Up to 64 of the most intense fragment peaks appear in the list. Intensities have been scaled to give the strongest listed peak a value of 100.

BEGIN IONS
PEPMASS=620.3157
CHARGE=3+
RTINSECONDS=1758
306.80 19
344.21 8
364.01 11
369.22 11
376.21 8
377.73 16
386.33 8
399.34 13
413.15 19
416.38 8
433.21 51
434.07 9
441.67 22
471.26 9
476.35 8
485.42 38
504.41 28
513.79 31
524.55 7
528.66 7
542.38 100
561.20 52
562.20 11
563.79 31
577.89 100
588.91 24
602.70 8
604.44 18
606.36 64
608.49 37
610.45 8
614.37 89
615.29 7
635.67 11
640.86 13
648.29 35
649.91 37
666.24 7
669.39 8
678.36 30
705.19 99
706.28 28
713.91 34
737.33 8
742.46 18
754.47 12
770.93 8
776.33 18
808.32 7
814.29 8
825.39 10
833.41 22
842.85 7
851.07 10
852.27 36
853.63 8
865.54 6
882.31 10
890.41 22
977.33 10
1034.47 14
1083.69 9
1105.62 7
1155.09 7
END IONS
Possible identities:
- (tmt)-RPEAAAGSGGAGSGAGGSGR [very strong]
Elemental formula: C70[13C]4H124N27[15N]O28 | Calculated monoisotopic mass: 1857.9244 Da | Intensity explained: 78% | Backbone bonds with an ion: 18 of 19 | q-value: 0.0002 | Organism: Paratrimastix pyriformis | Order not fixed by the main ion series: P2-E3
Assigned peaks: {"b_11^2": 577.89, "b_10^2": 542.38, "y_9": 705.19, "precursor-H2O^3": 614.37, "b_12^2": 606.36, "y_7": 561.20, "y_5": 433.21, "b_8^2": 485.42, "b_13^2": 649.91, "y_8": 648.29, "b_15^2": 713.91, "b_9^2": 513.79, "b_14^2": 678.36, "y_9 isotope": 706.28, "y_16^2": 588.91, "b_7^2": 441.67, "y_12": 890.41, "y_11": 833.41, "b_3^2": 306.80, "b_6^2": 413.15, "y_10": 776.33, "b_16^2": 742.46, "b_5^2": 377.73, "y_14": 1034.47, "b_13-H2O^2": 640.86, "b_5": 754.47, "y_7 isotope": 562.20, "y_13": 977.33, "b_6": 825.39, "y_5 isotope": 434.07, "b_10": 1083.69, "y_4": 376.21, "y_19^2 or b_5-NH3": 737.33, "b_17^2": 770.93, "b_14-H2O^2": 669.39, "b_18^2": 814.29, "b_1": 386.33, "y_15": 1105.62, "b_19^2": 842.85, "b_7-NH3": 865.54}

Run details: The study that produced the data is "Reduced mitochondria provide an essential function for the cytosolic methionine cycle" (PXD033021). Species sampled: Paratrimastix pyriformis. Experimental condition: material: cells; tmt channels: differential centrifugation subcellular fractions (LOPIT). Protease for the digest: trypsin. The spectra come from Orbitrap Fusion, and fragmentation was by CID. Fragment masses are of low resolution, good to about 0.5 m/z.